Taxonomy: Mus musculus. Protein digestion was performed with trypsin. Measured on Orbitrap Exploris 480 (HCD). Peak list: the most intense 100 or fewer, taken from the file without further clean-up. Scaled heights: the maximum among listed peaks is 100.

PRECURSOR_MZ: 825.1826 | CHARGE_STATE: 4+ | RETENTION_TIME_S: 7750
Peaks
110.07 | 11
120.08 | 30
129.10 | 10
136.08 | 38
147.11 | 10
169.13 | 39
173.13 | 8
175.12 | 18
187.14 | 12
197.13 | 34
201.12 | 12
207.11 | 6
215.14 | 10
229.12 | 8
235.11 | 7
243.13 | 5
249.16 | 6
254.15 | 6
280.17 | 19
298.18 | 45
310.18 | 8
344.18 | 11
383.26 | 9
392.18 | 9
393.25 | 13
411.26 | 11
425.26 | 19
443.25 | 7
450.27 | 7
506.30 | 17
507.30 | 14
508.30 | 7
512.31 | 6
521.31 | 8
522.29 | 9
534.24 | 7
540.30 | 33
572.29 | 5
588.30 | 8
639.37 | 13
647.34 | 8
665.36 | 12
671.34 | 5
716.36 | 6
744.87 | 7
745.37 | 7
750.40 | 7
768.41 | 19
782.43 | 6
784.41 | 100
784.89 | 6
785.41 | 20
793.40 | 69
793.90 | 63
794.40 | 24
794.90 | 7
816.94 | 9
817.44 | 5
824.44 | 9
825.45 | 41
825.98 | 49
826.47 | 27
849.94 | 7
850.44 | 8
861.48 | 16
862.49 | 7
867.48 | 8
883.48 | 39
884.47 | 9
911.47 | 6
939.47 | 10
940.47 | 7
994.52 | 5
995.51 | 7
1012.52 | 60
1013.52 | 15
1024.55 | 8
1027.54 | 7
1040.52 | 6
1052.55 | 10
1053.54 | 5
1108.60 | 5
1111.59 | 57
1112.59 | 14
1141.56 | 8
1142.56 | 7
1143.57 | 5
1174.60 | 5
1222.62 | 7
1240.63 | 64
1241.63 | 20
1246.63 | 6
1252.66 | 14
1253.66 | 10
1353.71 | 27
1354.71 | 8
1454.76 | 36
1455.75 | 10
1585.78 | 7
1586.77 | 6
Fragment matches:
| m/z | ion |
|---|---|
| 110.07 | Imm-H |
| 120.08 | Imm-F |
| 136.08 | Imm-Y |
| 175.12 | y1 |
| 392.18 | YLD internal |
| 450.27 | b5 |
| 521.31 | b6 |
| 588.30 | PVYLD internal |
| 665.36 | b8 |
| 716.36 | y13++ |
| 744.87 | y14++ |
| 745.37 | y14++ isotope |
| 784.89 | y15-NH3++ |
| 793.40 | y15++ |
| 793.90 | y15++ isotope |
| 794.40 | y15++ 2nd isotope |
| 794.90 | y15++ 3rd isotope |
| 849.94 | y16++ |
| 850.44 | y16++ isotope |
| 861.48 | b10 |
| 862.49 | b10 isotope |
| 939.47 | y7 |
| 940.47 | y7 isotope |
| 1024.55 | b11 |
| 1052.55 | y8 |
| 1246.63 | y10 |
| 1252.66 | b13 |
| 1253.66 | b13 isotope |
| 1585.78 | y15 |
| 1586.77 | y15 isotope |
Rank 1: PAPLAAGSPVYLDLAYLPGGGAGHLDQNFFLR
How sure: 90%
Modified residues: none
Formula: C154H229N39O42
Theoretical neutral mass: 3296.6982 Da
Precursor error: +0.9 ppm
Intensity explained: 27%
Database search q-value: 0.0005
Measured neutral mass: 3296.701 Da